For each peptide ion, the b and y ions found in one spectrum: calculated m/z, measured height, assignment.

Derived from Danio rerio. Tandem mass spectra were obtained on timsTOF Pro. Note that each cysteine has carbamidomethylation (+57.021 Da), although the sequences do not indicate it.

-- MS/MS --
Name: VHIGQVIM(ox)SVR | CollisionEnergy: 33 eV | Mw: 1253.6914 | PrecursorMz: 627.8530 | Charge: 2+
# m/e|norm. int.|assignment
1080.587|195|b10
1018.571|292|y9
905.487|590|y8
894.487|188|b8
848.466|182|y7
747.451|182|b7
720.407|389|y6
634.367|156|b6
621.339|58|y5
535.299|71|b5
508.255|285|y4
407.240|318|b4
361.219|169|y3
350.219|610|b3
237.135|999|b2

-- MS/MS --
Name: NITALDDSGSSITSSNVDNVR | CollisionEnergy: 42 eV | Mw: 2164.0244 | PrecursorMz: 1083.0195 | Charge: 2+
# m/e|norm. int.|assignment
1662.782|449|b17
1362.638|184|b14
1191.596|428|y11
1174.559|387|b12
1104.564|408|y10
1061.475|428|b11
991.480|918|y9
974.443|918|b10
890.433|795|y8
887.411|775|b9
830.389|734|b8
803.401|550|y7
743.357|897|b7
716.369|571|y6
628.330|224|b6
602.326|877|y5
513.303|632|b5
503.257|999|y4
400.219|918|b4
388.230|897|y3
329.182|775|b3
274.187|795|y2
228.134|918|b2

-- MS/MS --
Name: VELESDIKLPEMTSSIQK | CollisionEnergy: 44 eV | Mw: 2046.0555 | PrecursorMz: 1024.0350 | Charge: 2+
# m/e|norm. int.|assignment
1576.825|164|y14
1384.703|363|b12
1261.682|454|y11
1133.587|363|y10
1027.567|200|b9
1020.503|527|y9
914.483|490|b8
794.408|872|y7
786.388|509|b7
673.304|672|b6
663.367|400|y6
562.320|872|y5
558.277|944|b5
475.287|690|y4
471.245|999|b4
388.255|164|y3
342.202|345|b3

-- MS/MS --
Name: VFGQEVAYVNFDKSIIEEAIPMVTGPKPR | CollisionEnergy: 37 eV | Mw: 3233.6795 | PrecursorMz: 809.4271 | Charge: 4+
# m/e|norm. int.|assignment
1290.656|94|b23²⁺
1288.183|124|y23²⁺
1252.665|199|y22²⁺
1171.133|199|y21²⁺
1166.671|45|y11
1121.599|129|y20²⁺
1064.577|184|y19²⁺
1035.015|328|b18²⁺
993.504|124|b9
991.043|194|y18²⁺
982.550|701|y9
970.494|298|b17²⁺
905.972|194|b16²⁺
894.436|119|b8
885.497|174|y8
869.482|154|y16²⁺
849.430|149|b15²⁺
792.888|273|b14²⁺
769.424|253|y14²⁺
754.457|273|y7
749.372|45|b13²⁺
731.372|273|b7
712.882|457|y13²⁺
660.335|253|b6
655.389|393|y6
648.361|209|y12²⁺
583.839|244|y11²⁺
561.267|472|b5
554.341|780|y5
548.321|60|y10²⁺
497.319|437|y4
491.779|999|y9²⁺
443.252|278|y8²⁺
432.224|348|b4
400.267|189|y3
377.732|239|y7²⁺
328.198|268|y6²⁺
304.166|283|b3
272.172|114|y2
247.144|358|b2

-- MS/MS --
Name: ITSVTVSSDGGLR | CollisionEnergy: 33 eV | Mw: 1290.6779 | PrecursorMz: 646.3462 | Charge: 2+
# m/e|norm. int.|assignment
1178.601|77|y12
1077.553|560|y11
990.521|431|y10
891.453|999|y9
890.447|86|b9
790.405|396|y8
691.337|904|y7
604.305|456|y6
601.356|465|b6
517.273|491|y5
502.287|370|b5
402.246|112|y4
401.239|293|b4
302.171|482|b3

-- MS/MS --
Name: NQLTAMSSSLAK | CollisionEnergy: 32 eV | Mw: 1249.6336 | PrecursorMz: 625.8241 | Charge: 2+
# m/e|norm. int.|assignment
1008.539|763|y10
895.455|999|y9
794.408|236|y8
723.371|451|y7
659.318|118|b6
592.330|419|y6
528.278|612|b5
505.298|354|y5
457.241|258|b4
418.266|236|y4
356.193|817|b3
331.234|483|y3
243.109|440|b2

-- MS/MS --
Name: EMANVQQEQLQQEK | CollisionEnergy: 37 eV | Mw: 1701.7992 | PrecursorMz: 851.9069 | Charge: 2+
# m/e|norm. int.|assignment
1442.723|353|y12
1427.658|220|b12
1371.686|67|y11
1257.643|80|y10
1171.541|127|b10
1158.575|266|y9
1058.457|80|b9
1030.516|286|y8
930.399|67|b8
902.458|220|y7
801.356|286|b7
773.415|393|y6
673.297|67|b6
645.357|726|y5
545.239|406|b5
532.273|999|y4
446.170|333|b4
404.214|659|y3
332.127|206|b3
276.155|280|y2
261.090|200|b2

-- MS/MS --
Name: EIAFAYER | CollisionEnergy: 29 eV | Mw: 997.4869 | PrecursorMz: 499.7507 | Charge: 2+
# m/e|norm. int.|assignment
869.452|104|y7
756.367|999|y6
685.330|785|y5
538.262|867|y4
467.225|724|y3
314.171|110|b3
304.162|192|y2
243.134|154|b2

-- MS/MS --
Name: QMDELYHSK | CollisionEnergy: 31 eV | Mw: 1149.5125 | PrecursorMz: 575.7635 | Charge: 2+
# m/e|norm. int.|assignment
1022.461|228|y8
1004.414|209|b8
891.421|419|y7
780.323|352|b6
776.394|181|y6
647.351|619|y5
534.267|999|y4
504.176|571|b4
375.133|333|b3
371.204|580|y3
234.145|124|y2

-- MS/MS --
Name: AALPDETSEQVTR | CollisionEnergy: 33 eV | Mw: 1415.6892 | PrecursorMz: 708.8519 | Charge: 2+
# m/e|norm. int.|assignment
1274.622|519|y11
1242.585|599|b12
1161.538|519|y10
1064.485|333|y9
949.458|426|y8
914.410|120|b9
820.416|666|y7
719.368|746|y6
698.336|173|b7
632.336|480|y5
597.288|440|b6
503.294|759|y4
468.245|506|b5
375.235|666|y3
276.167|613|y2
256.166|999|b3